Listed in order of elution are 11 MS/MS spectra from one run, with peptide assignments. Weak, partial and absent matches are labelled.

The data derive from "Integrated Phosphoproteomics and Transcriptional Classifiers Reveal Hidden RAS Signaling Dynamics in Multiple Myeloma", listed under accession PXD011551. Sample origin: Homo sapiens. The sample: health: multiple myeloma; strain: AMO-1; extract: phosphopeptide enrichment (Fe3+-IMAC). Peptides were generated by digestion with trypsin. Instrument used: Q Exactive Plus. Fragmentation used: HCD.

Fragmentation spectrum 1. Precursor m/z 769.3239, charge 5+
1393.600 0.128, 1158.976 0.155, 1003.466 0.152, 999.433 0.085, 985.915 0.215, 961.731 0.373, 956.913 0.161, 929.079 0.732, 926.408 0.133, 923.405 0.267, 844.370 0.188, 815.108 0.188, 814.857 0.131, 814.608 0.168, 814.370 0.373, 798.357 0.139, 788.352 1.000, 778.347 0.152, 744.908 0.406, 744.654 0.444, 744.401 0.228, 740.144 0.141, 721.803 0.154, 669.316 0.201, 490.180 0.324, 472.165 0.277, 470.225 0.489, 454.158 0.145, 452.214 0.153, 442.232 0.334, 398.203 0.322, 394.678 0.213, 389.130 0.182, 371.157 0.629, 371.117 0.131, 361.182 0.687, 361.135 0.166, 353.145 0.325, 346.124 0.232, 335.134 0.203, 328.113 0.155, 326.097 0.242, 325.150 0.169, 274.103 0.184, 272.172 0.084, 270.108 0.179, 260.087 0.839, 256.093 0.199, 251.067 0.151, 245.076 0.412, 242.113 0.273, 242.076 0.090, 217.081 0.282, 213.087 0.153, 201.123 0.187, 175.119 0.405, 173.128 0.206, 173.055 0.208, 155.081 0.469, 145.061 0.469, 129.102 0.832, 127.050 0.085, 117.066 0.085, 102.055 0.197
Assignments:
- 175.119: y1
- 361.182: y3
- 788.352: y8
- 394.678: y8 2+
- 1003.466: y10
- 961.731: y27 3+
- 145.061: b2
- 260.087: b3
- 389.130: b4
- 490.180: b5
- 814.370: b17 2+
- 844.370: y16-H3PO4 2+
- 1158.976: y22-H3PO4 2+
- 127.050: b2-H2O
- 242.076: b3-H2O
- 371.117: b4-H2O
- 472.165: b5-H2O
- 117.066: a2
- 361.135: a4
- 242.113: internal PGS
- 256.093: internal GSE-H2O
- 270.108: internal PGD
- 274.103: internal GSE
- 328.113: internal DET-H2O
- 346.124: internal DET
- 371.157: internal PGSE
- 398.203: internal PGDK
- 470.225: internal PGSEV
- 102.055: imm E
Potential peptides:
  SGDETPGSEVPGDKAAEEQGDDQDS[Phospho]EKSKPAGSDGER with an M+1 precursor (55%)
  SGDETPGS[Phospho]EVPGDKAAEEQGDDQDSEKSKPAGSDGER with an M+1 precursor (25%)
Protein: Heterogeneous nuclear ribonucleoprotein U-like protein 2 (HNRNPUL2, Q1KMD3)
Protein positions: 161-197
Observed mass: 3841.583 Da (M+1 peak)

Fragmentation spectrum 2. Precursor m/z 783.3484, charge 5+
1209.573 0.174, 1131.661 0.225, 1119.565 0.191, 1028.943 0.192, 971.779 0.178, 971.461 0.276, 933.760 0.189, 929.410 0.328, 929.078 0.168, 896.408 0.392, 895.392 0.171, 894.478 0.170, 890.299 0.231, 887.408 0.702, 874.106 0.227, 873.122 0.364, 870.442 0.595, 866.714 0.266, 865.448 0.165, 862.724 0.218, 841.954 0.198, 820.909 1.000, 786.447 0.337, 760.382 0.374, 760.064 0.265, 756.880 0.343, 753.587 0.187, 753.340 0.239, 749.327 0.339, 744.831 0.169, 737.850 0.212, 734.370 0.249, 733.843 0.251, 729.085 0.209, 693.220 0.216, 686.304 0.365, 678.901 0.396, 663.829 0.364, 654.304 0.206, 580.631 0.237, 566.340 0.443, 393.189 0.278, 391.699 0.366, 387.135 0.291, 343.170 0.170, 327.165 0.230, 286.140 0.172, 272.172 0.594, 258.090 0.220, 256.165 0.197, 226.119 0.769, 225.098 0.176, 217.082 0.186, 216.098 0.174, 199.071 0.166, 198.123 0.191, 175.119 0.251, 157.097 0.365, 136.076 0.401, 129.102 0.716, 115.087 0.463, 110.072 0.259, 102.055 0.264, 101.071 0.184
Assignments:
- 865.448: y7
- 1209.573: y10
- 737.850: y12 2+
- 887.408: y15 2+
- 157.097: b2
- 256.165: b3
- 929.410: y16-NH3 2+
- 654.304: b7-H2O
- 129.102: a2
- 101.071: imm Q
- 102.055: imm E
- 110.072: imm H
Potential peptides:
  VGVEASEET[Phospho]PQTSSSSARPGTPSDHQSQEASQFERK with an M+1 precursor (15%)
  VGVEAS[Phospho]EETPQTSSSSARPGTPSDHQSQEASQFERK with an M+1 precursor (10%)
  VGVEASEETPQ[Deamidated]TSSSSARPGT[Phospho]PSDHQSQEASQFERK (5%)
  VGVEASEETPQTS[Phospho]SSSARPGTPSDHQSQEASQFERK with an M+1 precursor (5%)
Observed mass: 3911.706 Da (M+1 peak)

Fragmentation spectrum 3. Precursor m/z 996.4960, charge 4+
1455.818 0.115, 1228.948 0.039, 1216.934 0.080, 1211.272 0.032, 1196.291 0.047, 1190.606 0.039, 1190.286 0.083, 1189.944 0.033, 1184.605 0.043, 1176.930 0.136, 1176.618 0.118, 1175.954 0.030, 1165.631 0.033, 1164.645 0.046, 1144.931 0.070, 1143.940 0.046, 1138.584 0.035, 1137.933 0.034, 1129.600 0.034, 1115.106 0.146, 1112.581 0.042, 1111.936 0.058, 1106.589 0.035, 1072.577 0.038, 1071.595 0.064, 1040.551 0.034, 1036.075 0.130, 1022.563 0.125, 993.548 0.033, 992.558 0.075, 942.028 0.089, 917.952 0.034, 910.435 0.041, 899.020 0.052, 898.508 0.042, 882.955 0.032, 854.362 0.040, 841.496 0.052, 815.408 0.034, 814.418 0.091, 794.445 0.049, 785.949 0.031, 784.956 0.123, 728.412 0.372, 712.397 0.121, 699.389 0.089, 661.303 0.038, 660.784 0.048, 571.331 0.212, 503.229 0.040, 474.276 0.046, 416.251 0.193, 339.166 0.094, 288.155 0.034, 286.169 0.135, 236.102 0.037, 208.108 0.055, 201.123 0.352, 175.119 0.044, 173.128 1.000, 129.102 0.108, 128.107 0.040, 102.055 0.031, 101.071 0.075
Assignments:
- 416.251: y4
- 712.397: y8
- 1455.818: y14
- 728.412: y14 2+
- 784.956: y15 2+
- 841.496: y16 2+
- 898.508: y17 2+
- 942.028: y18 2+
- 992.558: y19 2+
- 1036.075: y20 2+
- 1071.595: y21 2+
- 1115.106: y22 2+
- 1164.645: y23 2+
- 1022.563: y31 3+
- 1176.618: y35 3+
- 201.123: b2
- 288.155: b3
- 129.102: y1-H2O
- 1106.589: y22-NH3 2+
- 173.128: a2
- 101.071: imm Q
Potential peptides:
  TVSS[Phospho]PPTS[Phospho]PRPGSAATVSASTSNIIPPRHQKPAGAPATK with an M+1 precursor (40%)
  TVSS[Phospho]PPTSPRPGS[Phospho]AATVSASTSNIIPPRHQKPAGAPATK with an M+1 precursor (15%)
  TVSSPPTS[Phospho]PRPGS[Phospho]AATVSASTSNIIPPRHQKPAGAPATK with an M+1 precursor (10%)
  TVSS[Phospho]PPT[Phospho]SPRPGSAATVSASTSNIIPPRHQKPAGAPATK with an M+1 precursor (5%)
Observed mass: 3981.955 Da (M+1 peak)

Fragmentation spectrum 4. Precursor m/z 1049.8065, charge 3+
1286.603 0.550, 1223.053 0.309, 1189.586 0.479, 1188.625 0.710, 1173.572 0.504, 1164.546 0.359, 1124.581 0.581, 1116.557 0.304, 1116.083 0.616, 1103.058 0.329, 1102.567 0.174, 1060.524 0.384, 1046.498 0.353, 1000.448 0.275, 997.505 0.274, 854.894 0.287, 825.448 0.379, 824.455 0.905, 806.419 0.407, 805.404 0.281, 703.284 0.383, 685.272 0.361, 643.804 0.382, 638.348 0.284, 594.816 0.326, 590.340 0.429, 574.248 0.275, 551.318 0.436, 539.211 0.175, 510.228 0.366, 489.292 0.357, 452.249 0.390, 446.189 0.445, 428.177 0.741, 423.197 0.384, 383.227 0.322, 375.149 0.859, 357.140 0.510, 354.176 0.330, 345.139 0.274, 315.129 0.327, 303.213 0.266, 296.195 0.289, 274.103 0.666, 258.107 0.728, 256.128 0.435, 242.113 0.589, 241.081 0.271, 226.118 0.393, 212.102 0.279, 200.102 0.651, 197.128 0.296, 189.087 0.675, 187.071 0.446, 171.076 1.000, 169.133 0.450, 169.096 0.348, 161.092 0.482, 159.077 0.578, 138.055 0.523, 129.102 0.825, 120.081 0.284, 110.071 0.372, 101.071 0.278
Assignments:
- 303.213: y2
- 489.292: y3
- 590.340: y4
- 824.455: y6
- 1286.603: y10
- 643.804: y10 2+
- 189.087: b2
- 375.149: b4
- 446.189: b5
- 574.248: b6
- 703.284: b7
- 129.102: y1-H2O
- 1188.625: y10-H3PO4
- 594.816: y10-H3PO4 2+
- 854.894: y14-H3PO4 2+
- 1173.572: y21-H3PO4 2+
- 171.076: b2-H2O
- 242.113: b3-H2O
- 357.140: b4-H2O
- 428.177: b5-H2O
- 685.272: b7-H2O
- 161.092: a2
- 159.077: internal SA
- 169.096: internal PA
- 169.133: internal PV-CO
- 187.071: internal AD
- 197.128: internal PV
- 200.102: internal AQ
- 226.118: internal PQ
- 256.128: internal PAS
- 258.107: internal QE
- 274.103: internal SAD
- 296.195: internal PVV
- 315.129: internal DAQ
- 345.139: internal SADA
- 354.176: internal PQQ
- 383.227: internal SPVV
- 452.249: internal PASPV
- 551.318: internal PASPVV
- 101.071: imm Q
- 110.071: imm H
Potential peptides:
  TSADAQEPASPVVSPQQS[Phospho]PPTS[Phospho]PHTWRK with an M+1 precursor (80%)
  TSADAQEPASPVVSPQQS[Phospho]PPT[Phospho]SPHTWRK with an M+1 precursor (5%)
Protein: RalBP1-associated Eps domain-containing protein 1 (REPS1, Q96D71)
Protein positions: 153-180
Observed mass: 3146.398 Da (M+1 peak)

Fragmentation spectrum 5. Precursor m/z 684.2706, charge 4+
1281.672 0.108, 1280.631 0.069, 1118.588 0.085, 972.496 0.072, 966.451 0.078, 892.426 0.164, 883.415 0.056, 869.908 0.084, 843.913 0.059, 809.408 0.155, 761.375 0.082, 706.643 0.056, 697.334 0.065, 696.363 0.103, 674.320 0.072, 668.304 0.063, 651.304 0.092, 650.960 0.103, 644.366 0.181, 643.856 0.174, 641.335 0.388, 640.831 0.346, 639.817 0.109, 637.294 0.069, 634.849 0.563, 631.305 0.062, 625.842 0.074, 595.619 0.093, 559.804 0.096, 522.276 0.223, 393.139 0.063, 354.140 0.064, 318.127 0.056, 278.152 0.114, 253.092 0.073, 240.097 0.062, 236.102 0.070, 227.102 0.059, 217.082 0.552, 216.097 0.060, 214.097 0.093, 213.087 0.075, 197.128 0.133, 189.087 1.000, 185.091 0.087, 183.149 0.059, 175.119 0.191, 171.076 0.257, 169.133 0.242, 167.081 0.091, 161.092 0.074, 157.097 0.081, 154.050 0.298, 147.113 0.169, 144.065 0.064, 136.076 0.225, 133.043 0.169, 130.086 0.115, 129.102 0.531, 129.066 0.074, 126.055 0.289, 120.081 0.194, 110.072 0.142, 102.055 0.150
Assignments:
- 147.113: y1
- 278.152: y2
- 522.276: y4
- 1118.588: y9
- 559.804: y9 2+
- 639.817: y10 2+
- 696.363: y11 2+
- 809.408: y13 2+
- 595.619: y14 3+
- 217.082: b2
- 318.127: b3
- 129.102: y1-H2O
- 130.086: y1-NH3
- 631.305: y10-NH3 2+
- 843.913: y14-H3PO4 2+
- 189.087: a2
- 102.055: imm E
- 120.081: imm F
- 133.043: imm C(cam)
Potential peptides:
  SETS[Phospho]S[Phospho]NPSS[Phospho]PEIC[Carbamidomethyl]PNKEKPFMK (30%)
  SETSS[Phospho]NPS[Phospho]S[Phospho]PEIC[Carbamidomethyl]PNKEKPFMK (30%)
  SETS[Phospho]SNPS[Phospho]S[Phospho]PEIC[Carbamidomethyl]PNKEKPFMK (25%)
Observed mass: 2733.053 Da

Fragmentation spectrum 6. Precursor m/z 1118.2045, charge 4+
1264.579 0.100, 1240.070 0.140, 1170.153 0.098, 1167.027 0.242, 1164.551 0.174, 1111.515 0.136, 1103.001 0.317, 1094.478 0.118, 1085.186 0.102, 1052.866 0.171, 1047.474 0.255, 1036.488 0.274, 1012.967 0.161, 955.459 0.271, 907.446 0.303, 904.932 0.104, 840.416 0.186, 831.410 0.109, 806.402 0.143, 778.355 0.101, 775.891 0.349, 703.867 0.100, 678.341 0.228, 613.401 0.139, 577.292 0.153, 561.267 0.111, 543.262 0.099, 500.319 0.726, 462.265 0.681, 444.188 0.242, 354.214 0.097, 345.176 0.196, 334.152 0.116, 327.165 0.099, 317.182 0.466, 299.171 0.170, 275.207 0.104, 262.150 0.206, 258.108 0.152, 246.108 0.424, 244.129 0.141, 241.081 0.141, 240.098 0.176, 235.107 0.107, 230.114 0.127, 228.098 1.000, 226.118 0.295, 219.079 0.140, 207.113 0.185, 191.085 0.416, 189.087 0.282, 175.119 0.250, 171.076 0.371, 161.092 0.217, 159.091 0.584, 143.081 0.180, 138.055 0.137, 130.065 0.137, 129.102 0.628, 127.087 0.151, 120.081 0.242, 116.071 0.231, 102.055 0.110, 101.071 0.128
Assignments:
- 175.119: y1
- 262.150: y2
- 462.265: y4
- 577.292: y5
- 678.341: y6
- 806.402: y7
- 907.446: y8
- 1036.488: y9
- 703.867: y12 2+
- 775.891: y14 2+
- 840.416: y15 2+
- 904.932: y16 2+
- 955.459: y17 2+
- 1012.967: y18 2+
- 189.087: b2
- 246.108: b3
- 345.176: b4
- 831.410: y15-H2O 2+
- 1047.474: y19-H3PO4 2+
- 1111.515: y20-H3PO4 2+
- 1240.070: y22-H3PO4 2+
- 171.076: b2-H2O
- 228.098: b3-H2O
- 327.165: b4-H2O
- 561.267: b6-H2O
- 161.092: a2
- 317.182: a4
- 207.113: internal SF-CO
- 226.118: internal GVS-H2O
- 230.114: internal TQ
- 235.107: internal SF
- 240.098: internal EQ-H2O
- 244.129: internal GVS
- 258.108: internal EQ
- 334.152: internal FW
- 101.071: imm Q
- 102.055: imm E
- 120.081: imm F
- 159.091: imm W
Potential peptides:
  STGVSFWTQDS[Phospho]DENEQEQQS[Phospho]DTEEGSNKKETQTDSISR with an M+2 precursor (45%)
  STGVSFWT[Phospho]QDSDENEQEQQS[Phospho]DTEEGSNKKETQTDSISR with an M+2 precursor (35%)
  STGVS[Phospho]FWTQDSDENEQEQQS[Phospho]DTEEGSNKKETQTDSISR with an M+2 precursor (10%)
Protein: Protein phosphatase 1 regulatory subunit 12A (PPP1R12A, O14974)
Protein positions: 852-889
Observed mass: 4468.789 Da (M+2 peak)

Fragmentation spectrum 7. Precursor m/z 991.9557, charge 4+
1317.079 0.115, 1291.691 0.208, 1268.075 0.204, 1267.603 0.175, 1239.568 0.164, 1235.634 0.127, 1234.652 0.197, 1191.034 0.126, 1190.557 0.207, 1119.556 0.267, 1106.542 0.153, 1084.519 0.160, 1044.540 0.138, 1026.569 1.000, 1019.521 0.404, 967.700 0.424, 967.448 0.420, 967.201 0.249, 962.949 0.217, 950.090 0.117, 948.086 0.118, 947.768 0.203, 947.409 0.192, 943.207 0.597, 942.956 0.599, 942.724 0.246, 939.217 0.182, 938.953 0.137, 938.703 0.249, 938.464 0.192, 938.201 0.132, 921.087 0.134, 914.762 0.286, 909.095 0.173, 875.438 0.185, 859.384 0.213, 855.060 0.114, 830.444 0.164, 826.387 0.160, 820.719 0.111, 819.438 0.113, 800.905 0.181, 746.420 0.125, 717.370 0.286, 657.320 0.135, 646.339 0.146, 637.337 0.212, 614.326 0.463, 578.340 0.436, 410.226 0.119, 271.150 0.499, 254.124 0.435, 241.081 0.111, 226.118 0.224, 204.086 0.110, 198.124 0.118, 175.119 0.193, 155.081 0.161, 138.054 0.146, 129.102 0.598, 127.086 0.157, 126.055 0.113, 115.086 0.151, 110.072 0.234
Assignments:
- 175.119: y1
- 717.370: y9
- 830.444: y10
- 1026.569: y12
- 271.150: b2
- 578.340: b5
- 1190.557: y13-NH3
- 875.438: y18-H3PO4 2+
- 1317.079: y26-NH3 2+
- 254.124: b2-NH3
- 637.337: b13-H3PO4 2+
- 967.201: p-H3PO4 4+
- 226.118: internal PAG
- 967.448: p-H3PO4 4+ 13C
- 967.700: p-H3PO4 4+ 13C2
Potential peptides:
  NRPPLPAGT[Phospho]N[Deamidated]SKGPPDFSSDEEREPT[Phospho]PVLGSGAAAAGR with an M+1 precursor (30%)
  NRPPLPAGTNS[Phospho]KGPPDFSSDEEREPT[Phospho]PVLGSGAAAAGR with an M+2 precursor (10%)
  NRPPLPAGT[Phospho]NSKGPPDFSSDEEREPT[Phospho]PVLGSGAAAAGR with an M+2 precursor (10%)
Observed mass: 3963.794 Da (M+1 peak)

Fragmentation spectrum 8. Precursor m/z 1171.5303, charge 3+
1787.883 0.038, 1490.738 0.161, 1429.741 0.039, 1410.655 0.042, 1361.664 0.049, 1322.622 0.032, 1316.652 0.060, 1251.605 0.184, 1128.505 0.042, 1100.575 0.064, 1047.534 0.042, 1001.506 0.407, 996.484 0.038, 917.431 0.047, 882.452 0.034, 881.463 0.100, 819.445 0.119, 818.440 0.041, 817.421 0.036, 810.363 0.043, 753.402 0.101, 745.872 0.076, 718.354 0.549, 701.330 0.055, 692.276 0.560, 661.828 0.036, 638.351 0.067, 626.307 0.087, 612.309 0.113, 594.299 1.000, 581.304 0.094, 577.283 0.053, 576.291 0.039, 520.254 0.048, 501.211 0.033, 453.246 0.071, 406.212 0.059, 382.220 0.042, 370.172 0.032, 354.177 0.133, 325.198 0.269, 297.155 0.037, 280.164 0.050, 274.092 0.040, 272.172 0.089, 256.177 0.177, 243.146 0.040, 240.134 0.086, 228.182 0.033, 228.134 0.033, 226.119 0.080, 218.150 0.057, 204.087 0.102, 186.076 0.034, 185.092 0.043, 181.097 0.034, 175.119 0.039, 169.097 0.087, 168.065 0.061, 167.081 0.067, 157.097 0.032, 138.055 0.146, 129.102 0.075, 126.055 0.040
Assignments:
- 218.150: y2
- 406.212: y4
- 520.254: y5
- 718.354: y7
- 817.421: y8
- 1001.506: y10
- 1100.575: y11
- 1316.652: y13
- 1429.741: y14
- 996.484: y19 2+
- 1410.655: y27 2+
- 256.177: b2
- 692.276: b6
- 917.431: b8
- 129.102: y1-H2O
- 701.330: y7-NH3
- 1361.664: y27-H3PO4 2+
- 325.198: b3-H3PO4
- 382.220: b4-H3PO4
- 594.299: b6-H3PO4
- 819.445: b8-H3PO4
- 228.182: a2
- 157.097: internal SP-CO
- 167.081: internal SP-H2O
- 169.097: internal PA
- 185.092: internal SP
- 297.155: internal PAQ
- 370.172: internal PTNG
- 501.211: internal PTNGM
Potential peptides:
  RVS[Phospho]GPDPKPGSN[Deamidated]C[Carbamidomethyl]SPAQS[Phospho]VLSEVPSVPTNGMAK with an M+1 precursor (60%)
  RVS[Phospho]GPDPKPGSNC[Carbamidomethyl]S[Phospho]PAQSVLSEVPSVPTNGMAK with an M+2 precursor (10%)
  RVS[Phospho]GPDPKPGSNC[Carbamidomethyl]SPAQS[Phospho]VLSEVPSVPTNGMAK with an M+2 precursor (10%)
  RVS[Phospho]GPDPKPGSNC[Carbamidomethyl]SPAQ[Deamidated]S[Phospho]VLSEVPSVPTNGMAK with an M+1 precursor (10%)
Protein: Ubiquitin-like modifier-activating enzyme 1 (UBA1, P22314)
Protein positions: 11-43
Observed mass: 3511.569 Da (M+1 peak)

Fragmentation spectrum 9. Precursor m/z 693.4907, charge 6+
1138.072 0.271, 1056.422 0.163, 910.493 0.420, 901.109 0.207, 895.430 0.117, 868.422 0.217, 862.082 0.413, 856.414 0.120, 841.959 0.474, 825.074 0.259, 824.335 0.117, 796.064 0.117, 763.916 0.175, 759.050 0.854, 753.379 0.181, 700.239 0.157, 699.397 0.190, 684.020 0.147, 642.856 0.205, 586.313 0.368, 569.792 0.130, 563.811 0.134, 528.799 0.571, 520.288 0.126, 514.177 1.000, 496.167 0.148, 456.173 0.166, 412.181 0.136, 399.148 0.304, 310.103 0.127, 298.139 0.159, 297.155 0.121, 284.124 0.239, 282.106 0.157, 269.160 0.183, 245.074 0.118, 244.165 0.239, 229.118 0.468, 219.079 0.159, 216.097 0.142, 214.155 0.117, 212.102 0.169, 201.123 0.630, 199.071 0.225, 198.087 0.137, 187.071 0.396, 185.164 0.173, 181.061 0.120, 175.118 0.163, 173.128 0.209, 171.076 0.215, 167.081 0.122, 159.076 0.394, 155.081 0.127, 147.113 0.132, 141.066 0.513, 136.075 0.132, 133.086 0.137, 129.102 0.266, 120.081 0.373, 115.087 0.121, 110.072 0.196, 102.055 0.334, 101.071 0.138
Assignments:
- 175.118: y1
- 528.799: y9 2+
- 586.313: y10 2+
- 642.856: y11 2+
- 699.397: y12 2+
- 763.916: y13 2+
- 841.959: y15 2+
- 910.493: y16 2+
- 1138.072: y20 2+
- 759.050: y20 3+
- 187.071: b2
- 284.124: b3
- 700.239: b7
- 520.288: y9-NH3 2+
- 159.076: a2
- 399.148: internal DPGE
- 456.173: internal PEND
- 514.177: internal PGEDD
- 101.071: imm Q
- 102.055: imm E
- 110.072: imm H
Potential peptides:
  ADPGEDDLGGT[Phospho]VDIVESEPENDHGVELLDQNSSIRVPR with an M+2 precursor (45%)
  ADPGEDDLGGTVDIVES[Phospho]EPENDHGVELLDQNSSIRVPR with an M+2 precursor (40%)
Observed mass: 4154.901 Da (M+2 peak)

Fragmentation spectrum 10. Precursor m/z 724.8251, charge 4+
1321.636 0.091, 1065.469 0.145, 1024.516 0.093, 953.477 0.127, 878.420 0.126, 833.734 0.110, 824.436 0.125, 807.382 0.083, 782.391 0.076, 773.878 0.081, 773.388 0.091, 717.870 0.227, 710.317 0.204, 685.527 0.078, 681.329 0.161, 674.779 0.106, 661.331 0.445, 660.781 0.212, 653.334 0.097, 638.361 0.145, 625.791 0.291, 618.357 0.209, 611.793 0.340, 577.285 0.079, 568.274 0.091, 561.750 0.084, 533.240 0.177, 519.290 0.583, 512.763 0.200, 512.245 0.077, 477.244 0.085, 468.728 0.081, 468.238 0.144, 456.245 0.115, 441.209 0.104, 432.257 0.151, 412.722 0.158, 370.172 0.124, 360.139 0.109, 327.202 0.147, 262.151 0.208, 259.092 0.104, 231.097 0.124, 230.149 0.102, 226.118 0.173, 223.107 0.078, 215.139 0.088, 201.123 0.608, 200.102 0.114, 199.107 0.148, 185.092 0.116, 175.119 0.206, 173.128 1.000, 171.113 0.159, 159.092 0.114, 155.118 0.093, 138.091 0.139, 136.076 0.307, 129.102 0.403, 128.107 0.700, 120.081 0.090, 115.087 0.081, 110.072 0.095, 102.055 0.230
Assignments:
- 175.119: y1
- 262.151: y2
- 432.257: y4
- 519.290: y5
- 618.357: y6
- 561.750: y10 2+
- 201.123: b2
- 824.436: y8-H3PO4
- 412.722: y8-H3PO4 2+
- 953.477: y9-H3PO4
- 477.244: y9-H3PO4 2+
- 1024.516: y10-H3PO4
- 512.763: y10-H3PO4 2+
- 577.285: y11-H3PO4 2+
- 660.781: y12-H3PO4 2+
- 710.317: y13-H3PO4 2+
- 681.329: b12-NH3 2+
- 773.878: b14-H3PO4 2+
- 173.128: a2
- 171.113: internal GI
- 199.107: internal TP
- 230.149: internal TK
- 231.097: internal TE
- 259.092: internal EE
- 327.202: internal PTK
- 360.139: internal TEE
- 456.245: internal PTKE
- 102.055: imm E
- 110.072: imm H
- 136.076: imm Y
Potential peptides:
  VTPTKESYTEEIVS[Phospho]EAES[Phospho]HVSGISR with an M+1 precursor (98%)
Protein: Deoxynucleotidyltransferase terminal-interacting protein 2 (DNTTIP2, Q5QJE6)
Protein positions: 128-152
Observed mass: 2895.271 Da (M+1 peak)

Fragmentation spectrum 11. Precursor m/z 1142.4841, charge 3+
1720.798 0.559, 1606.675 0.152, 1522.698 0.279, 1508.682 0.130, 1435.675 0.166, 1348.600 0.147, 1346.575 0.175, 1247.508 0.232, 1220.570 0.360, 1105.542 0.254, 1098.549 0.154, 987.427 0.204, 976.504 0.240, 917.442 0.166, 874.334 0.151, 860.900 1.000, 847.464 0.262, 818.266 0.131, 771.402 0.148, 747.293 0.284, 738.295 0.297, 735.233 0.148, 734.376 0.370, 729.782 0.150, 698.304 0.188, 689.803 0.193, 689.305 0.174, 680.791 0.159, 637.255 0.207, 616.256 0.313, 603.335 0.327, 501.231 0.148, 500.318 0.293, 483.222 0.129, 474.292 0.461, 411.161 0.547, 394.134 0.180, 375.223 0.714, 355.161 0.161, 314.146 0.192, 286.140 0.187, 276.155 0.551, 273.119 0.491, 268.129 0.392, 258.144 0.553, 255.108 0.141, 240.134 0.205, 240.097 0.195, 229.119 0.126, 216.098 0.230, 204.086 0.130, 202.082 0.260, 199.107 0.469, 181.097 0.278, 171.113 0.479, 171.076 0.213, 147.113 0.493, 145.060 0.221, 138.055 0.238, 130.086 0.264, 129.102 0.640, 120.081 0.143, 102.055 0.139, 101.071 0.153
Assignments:
- 147.113: y1
- 276.155: y2
- 375.223: y3
- 474.292: y4
- 603.335: y5
- 734.376: y6
- 847.464: y7
- 976.504: y8
- 1105.542: y9
- 1220.570: y10
- 1522.698: y13
- 1720.798: y15
- 860.900: y15 2+
- 917.442: y16 2+
- 145.060: b2
- 216.098: b3
- 273.119: b4
- 129.102: y1-H2O
- 130.086: y1-NH3
- 258.144: y2-H2O
- 255.108: b4-H2O
- 735.233: b8-H2O
- 747.293: b15-H3PO4 2+
- 1606.675: b16-H3PO4
- 171.113: internal PT-CO
- 181.097: internal PT-H2O
- 199.107: internal PT
- 229.119: internal EV
- 268.129: internal PTS-H2O
- 286.140: internal PTS
- 501.231: internal PTSSQ
- 616.256: internal PTSSQD
- 101.071: imm Q
- 102.055: imm E
Potential peptides:
  SGAGSS[Phospho]PETKEQNS[Phospho]ALPTSSQDEELMEVVEK with an M+1 precursor (40%)
  SGAGS[Phospho]S[Phospho]PETKEQNSALPTSSQDEELMEVVEK with an M+1 precursor (25%)
  SGAGSS[Phospho]PET[Phospho]KEQNSALPTSSQDEELMEVVEK with an M+1 precursor (20%)
Protein: Serine/arginine repetitive matrix protein 2 (SRRM2, Q9UQ35)
Protein positions: 1214-1244
Observed mass: 3424.430 Da (M+1 peak)